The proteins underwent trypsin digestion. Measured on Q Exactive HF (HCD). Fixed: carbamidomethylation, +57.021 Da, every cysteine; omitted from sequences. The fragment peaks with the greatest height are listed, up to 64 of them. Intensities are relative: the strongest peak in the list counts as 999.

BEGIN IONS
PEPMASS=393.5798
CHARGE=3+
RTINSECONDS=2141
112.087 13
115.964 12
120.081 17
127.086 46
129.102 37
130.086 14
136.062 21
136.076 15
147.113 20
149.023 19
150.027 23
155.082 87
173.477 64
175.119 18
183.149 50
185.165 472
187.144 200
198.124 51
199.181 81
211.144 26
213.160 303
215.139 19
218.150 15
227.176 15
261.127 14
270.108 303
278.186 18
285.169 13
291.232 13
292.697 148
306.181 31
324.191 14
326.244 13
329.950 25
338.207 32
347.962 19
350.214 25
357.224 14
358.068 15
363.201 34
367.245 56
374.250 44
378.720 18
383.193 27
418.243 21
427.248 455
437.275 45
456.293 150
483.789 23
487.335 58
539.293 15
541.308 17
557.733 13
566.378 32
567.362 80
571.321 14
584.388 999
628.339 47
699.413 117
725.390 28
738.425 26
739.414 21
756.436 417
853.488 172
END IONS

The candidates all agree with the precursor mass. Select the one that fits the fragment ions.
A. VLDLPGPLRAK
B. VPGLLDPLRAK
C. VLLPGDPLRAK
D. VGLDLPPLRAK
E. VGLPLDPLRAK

Option: C; peptide: VLLPGDPLRAK.

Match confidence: 99%
Identified fragments:
y1	147.113
y2	218.150
y3	374.250
y4	487.335
y5	584.388
y5++	292.697
y6	699.413
y6++	350.214
y7	756.436
y7++	378.720
y8	853.488
y8++	427.248
y8+++	285.169
y9++	483.789
b2	213.160
b3	326.244
y1-H2O	129.102
y1-NH3	130.086
y3-NH3	357.224
y5-NH3	567.362
y7-H2O	738.425
y7-NH3	739.414
y8-H2O++	418.243
a2	185.165
internal PG-CO	127.086
internal PG	155.082
internal LP-CO	183.149
internal LL-CO	199.181
internal LP	211.144
internal LL	227.176
internal PGD	270.108
internal PLR	367.245
internal LPGD	383.193
Imm-R-NH3	112.087